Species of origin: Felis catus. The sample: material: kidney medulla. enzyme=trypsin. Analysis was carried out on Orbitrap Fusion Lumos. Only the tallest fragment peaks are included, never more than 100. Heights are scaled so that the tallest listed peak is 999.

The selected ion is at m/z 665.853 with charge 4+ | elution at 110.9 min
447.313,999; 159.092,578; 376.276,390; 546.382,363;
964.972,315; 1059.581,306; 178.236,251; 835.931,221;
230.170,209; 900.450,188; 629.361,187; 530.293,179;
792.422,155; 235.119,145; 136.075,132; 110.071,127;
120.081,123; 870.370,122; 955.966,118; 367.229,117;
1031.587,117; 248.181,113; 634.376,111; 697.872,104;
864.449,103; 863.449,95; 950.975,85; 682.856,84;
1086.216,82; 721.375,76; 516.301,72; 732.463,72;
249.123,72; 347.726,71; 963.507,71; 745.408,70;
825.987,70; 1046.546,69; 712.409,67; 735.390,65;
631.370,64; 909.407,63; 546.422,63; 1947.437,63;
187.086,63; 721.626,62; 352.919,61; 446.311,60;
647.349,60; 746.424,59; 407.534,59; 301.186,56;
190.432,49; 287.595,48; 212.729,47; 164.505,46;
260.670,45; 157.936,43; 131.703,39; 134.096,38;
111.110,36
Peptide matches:
- (tmt)-HYVYGPIPHTFEEEWVAK(tmt), near certain
Mods: a TMT 6/10/11-plex tag on the N-terminus and a TMT 6/10/11-plex tag on K18
Calculated monoisotopic mass: 2659.3841 Da
Intensity explained: 66%
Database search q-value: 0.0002
Residues whose order the peaks leave open: G5-I7, P8-H9, F11-E12
Peak assignments: Imm-H 110.071; Imm-F 120.081; Imm-Y 136.075; Imm-W 159.092; intact tag 230.170; internal-PH 235.119; internal-TF 249.123; b1 367.229; y1 376.276; y2 447.313; b2 530.293; y3 546.382; b3 629.361; b9(2+) 647.349; b10(2+) 697.872; y4 732.463; b4 792.422; b12(2+) 835.931; b13(2+) 900.450; b14-H2O(2+) 955.966; b14(2+) 964.972; a7 1031.587; b7 1059.581